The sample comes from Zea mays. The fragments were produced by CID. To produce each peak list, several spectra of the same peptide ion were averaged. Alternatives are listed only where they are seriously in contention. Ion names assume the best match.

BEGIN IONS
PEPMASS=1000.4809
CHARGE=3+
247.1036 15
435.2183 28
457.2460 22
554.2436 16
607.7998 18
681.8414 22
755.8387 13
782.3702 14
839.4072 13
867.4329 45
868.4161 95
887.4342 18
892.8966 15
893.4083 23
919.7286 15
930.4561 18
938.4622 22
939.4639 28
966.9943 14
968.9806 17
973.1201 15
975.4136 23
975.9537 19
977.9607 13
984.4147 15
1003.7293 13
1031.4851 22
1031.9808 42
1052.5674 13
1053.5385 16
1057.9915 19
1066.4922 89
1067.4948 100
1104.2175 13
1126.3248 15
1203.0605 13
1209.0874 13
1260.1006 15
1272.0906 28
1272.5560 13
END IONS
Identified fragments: 1067.4948 b10 isotope, 868.4161 y8, 1066.4922 b10, 1272.0906 b25^2+, 939.4639 y9, 893.4083 b18^2+ isotope, 457.2460 y4, 681.8414 y12^2+, 1057.9915 b21-17^2+, 554.2436 b6, 892.8966 b18^2+, 782.3702 b8, 1052.5674 y10
Ranking: {"APDAAQVEFHVGVDGGSFYLAPN(deam)AQPGQR": "weak", "APDAAQVEFHVGVDGGSFYLAPNAQ(deam)PGQR": "very weak"}
Localization is not certain.